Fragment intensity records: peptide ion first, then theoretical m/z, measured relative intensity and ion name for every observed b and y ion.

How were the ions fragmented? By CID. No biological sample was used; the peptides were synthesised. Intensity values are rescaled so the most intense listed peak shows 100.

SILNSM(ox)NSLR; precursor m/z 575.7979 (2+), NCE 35
- 175.119,3 y1
- 201.123,13 b2
- 288.203,6 y2
- 314.207,10 b3
- 318.660,1 y5 2+
- 362.176,1 y6 2+
- 375.235,5 y3
- 419.198,3 y7 2+
- 428.250,7 b4
- 475.740,100 y8 2+
- 489.278,9 y4
- 515.282,2 b5
- 532.282,1 y9 2+
- 636.313,7 y5
- 662.318,2 b6
- 723.345,26 y6
- 776.361,2 b7
- 837.388,43 y7
- 863.393,3 b8
- 950.472,29 y8
- 976.477,4 b9
- 1063.556,1 y9

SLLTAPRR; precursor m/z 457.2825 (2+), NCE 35
- 175.119,61 y1
- 201.123,65 b2
- 250.159,11 y4 2+
- 300.682,28 y5 2+
- 314.207,22 b3
- 331.220,11 y2
- 357.224,100 y6 2+
- 370.227,3 b7 2+
- 413.767,21 y7 2+
- 415.255,20 b4
- 428.273,96 y3
- 486.292,7 b5
- 499.310,42 y4
- 583.345,83 b6
- 600.358,77 y5
- 713.442,29 y6
- 739.446,56 b7
- 826.526,1 y7

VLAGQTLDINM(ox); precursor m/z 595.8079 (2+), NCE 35
- 213.160,3 b2
- 280.096,38 y2
- 284.197,6 b3
- 341.218,6 b4
- 393.180,14 y3
- 469.277,41 b5
- 508.207,100 y4
- 570.325,26 b6
- 621.291,14 y5
- 683.409,87 b7
- 722.339,40 y6
- 798.436,22 b8
- 850.398,14 y7
- 907.419,10 y8
- 911.520,65 b9
- 978.456,4 y9
- 1025.563,28 b10
- 1091.540,1 y10